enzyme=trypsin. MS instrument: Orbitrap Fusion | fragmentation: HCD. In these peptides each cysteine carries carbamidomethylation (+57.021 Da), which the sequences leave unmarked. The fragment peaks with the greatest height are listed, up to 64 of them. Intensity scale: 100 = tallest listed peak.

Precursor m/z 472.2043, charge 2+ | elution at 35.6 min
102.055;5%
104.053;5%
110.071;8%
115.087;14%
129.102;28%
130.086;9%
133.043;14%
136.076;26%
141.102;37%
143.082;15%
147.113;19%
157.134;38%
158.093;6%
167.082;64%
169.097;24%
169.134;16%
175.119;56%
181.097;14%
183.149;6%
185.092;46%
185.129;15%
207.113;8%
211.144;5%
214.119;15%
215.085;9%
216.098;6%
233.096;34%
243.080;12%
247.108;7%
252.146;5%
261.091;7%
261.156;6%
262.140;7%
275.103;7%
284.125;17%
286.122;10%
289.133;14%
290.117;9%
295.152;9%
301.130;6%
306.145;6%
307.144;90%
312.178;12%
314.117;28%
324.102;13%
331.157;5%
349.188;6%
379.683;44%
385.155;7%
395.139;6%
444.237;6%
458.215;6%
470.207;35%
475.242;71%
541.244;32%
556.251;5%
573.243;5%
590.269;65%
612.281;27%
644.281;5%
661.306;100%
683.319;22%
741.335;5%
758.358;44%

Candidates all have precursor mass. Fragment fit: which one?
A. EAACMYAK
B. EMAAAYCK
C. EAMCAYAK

Answer B: EMAAAYCK. Matching the b and y ions to the spectrum gives 1 for A, 7 for B and 2 for C.

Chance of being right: 99%
Assignments: 102.055: a(1) | 104.053: immonium M | 129.102: y(1)-H2O | 130.086: y(1)-NH3 | 133.043: immonium C(cam) | 136.076: immonium Y | 147.113: y(1) | 214.119: internal-AAA | 233.096: a(2) | 243.080: b(2)-H2O | 261.091: b(2) | 289.133: y(2)-H2O | 290.117: y(2)-NH3 | 306.145: internal-AAY | 307.144: y(2) | 314.117: b(3)-H2O | 385.155: b(4)-H2O | 395.139: internal-AYC | 470.207: y(3) | 541.244: y(4) | 612.281: y(5) | 683.319: y(6)
Likely co-fragmented peptide: LAPADYHR, charge 2, m/z 471.74; its peaks: 175.119: y(1) | 185.129: b(2) | 312.178: y(2) | 475.242: y(3) | 590.269: y(4) | 661.306: y(5) | 758.358: y(6)